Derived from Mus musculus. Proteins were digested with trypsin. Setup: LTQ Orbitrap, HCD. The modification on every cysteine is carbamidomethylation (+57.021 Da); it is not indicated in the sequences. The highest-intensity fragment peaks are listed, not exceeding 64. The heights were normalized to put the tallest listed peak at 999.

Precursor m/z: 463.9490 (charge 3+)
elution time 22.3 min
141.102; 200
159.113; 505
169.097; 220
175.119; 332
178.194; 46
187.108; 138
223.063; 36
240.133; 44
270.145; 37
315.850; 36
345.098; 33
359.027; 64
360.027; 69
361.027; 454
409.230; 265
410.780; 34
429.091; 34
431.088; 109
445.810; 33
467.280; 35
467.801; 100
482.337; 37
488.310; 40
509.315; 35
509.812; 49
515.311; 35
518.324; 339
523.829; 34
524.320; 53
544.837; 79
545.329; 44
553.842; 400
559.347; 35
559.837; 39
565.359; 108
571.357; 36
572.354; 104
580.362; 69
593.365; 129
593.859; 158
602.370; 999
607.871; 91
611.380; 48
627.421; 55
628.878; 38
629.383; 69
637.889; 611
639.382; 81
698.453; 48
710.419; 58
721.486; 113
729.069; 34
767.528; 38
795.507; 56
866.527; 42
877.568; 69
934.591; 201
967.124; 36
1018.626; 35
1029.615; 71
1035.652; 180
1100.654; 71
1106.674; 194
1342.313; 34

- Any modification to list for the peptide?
  Yes. On the peptide: dimethylation on the N-terminus, dimethylation on K9 and dimethylation on K10.

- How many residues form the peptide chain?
  Number of residues: 13.

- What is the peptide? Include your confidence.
  (me2)-SAPATGGVK(me2)K(me2)PHR [0.90]

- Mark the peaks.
  a2 at 159.113, b2-H2O at 169.097, y1 at 175.119, b2 at 187.108, APA internal at 240.133, PAT internal at 270.145, y3 at 409.230, y6(2+) at 410.780, y8(2+) at 467.801, y9-H2O(2+) at 509.315, y9-NH3(2+) at 509.812, y9(2+) at 518.324, y10-H2O(2+) at 544.837, y10-NH3(2+) at 545.329, y10(2+) at 553.842, y4 at 565.359, y11-H2O(2+) at 593.365, y11-NH3(2+) at 593.859, y11(2+) at 602.370, y12-H2O(2+) at 628.878, y12(2+) at 637.889, y5 at 721.486, y7 at 877.568, y8 at 934.591, y9 at 1035.652, y10 at 1106.674